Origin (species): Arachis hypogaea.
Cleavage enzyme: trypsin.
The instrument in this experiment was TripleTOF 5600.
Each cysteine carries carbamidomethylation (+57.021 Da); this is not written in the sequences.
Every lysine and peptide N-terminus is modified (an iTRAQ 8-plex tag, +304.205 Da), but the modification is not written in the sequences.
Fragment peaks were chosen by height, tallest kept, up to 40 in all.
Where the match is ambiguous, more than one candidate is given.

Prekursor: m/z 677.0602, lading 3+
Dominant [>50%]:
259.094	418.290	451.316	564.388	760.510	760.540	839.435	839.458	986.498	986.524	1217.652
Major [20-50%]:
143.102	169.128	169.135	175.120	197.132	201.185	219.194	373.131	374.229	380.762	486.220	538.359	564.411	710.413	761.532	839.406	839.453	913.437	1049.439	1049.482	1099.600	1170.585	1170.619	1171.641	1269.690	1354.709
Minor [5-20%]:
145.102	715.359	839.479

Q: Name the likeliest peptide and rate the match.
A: IYEEFLAVPVIK (confident)

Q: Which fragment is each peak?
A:
380.762 → y(4)^2
418.290 → b(1)
451.316 → y(1)
564.411 → y(2)
710.413 → b(3)
760.510 → y(4)
839.453 → b(4)
986.524 → b(5)
1099.600 → b(6)
1170.619 → b(7)
1269.690 → b(8)

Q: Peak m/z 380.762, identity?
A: Ion y(4)^2 is the peak at m/z 380.762: the last 4 residues (PVIK), charge 2+.

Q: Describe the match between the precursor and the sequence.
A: theoretical_mz=677.0780; error=-26.2 ppm.